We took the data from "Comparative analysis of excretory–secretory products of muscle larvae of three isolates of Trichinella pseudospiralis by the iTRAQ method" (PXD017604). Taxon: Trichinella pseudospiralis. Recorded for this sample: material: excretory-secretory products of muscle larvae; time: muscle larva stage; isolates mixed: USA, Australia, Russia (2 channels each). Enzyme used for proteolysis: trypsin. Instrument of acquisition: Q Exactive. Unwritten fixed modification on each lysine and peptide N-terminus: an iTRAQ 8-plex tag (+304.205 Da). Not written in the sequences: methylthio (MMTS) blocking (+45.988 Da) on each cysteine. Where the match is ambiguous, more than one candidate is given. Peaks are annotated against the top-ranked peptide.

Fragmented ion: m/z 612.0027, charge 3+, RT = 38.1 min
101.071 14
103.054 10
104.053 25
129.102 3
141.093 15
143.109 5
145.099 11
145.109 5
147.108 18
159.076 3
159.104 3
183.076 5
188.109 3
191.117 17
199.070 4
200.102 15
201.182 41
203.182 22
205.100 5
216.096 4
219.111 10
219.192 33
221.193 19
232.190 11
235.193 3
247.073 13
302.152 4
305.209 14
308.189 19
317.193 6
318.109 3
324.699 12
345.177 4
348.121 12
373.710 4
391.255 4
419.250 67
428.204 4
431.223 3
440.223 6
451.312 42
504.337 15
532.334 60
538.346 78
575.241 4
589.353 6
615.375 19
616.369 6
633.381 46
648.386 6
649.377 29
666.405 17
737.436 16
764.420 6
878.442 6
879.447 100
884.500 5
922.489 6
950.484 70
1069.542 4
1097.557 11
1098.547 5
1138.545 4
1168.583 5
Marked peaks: 101.071 -> immonium Q; 104.053 -> immonium M; 191.117 -> internal AF-CO; 200.102 -> internal AQ; 216.096 -> internal QS; 219.111 -> internal AF; 247.073 -> internal MD; 305.209 -> tag ion; 318.109 -> internal MDA; 324.699 -> y3-H2O++; 348.121 -> internal TMD; 391.255 -> a1; 419.250 -> b1; 451.312 -> y1; 504.337 -> a2; 532.334 -> b2; 538.346 -> y2; 615.375 -> b3-H2O; 633.381 -> b3; 648.386 -> y3-H2O; 649.377 -> y3-NH3; 666.405 -> y3; 737.436 -> y4; 764.420 -> b4; 879.447 -> b5; 884.500 -> y5; 922.489 -> a6; 950.484 -> b6; 1097.557 -> b7; 1168.583 -> b8
Peptide: NLTMDAFAQSK (very high)
Calculated mass: 1832.9916 Da
Mass error: -2.9 ppm
Share of listed intensity explained: 71%
Backbone bonds with an ion: 10 of 10
Protein: Malate dehydrogenase, cytoplasmic (MDH1, A0A0V0Y2S0)
Observed mass: 1832.986 Da
Order not fixed by the main ion series: none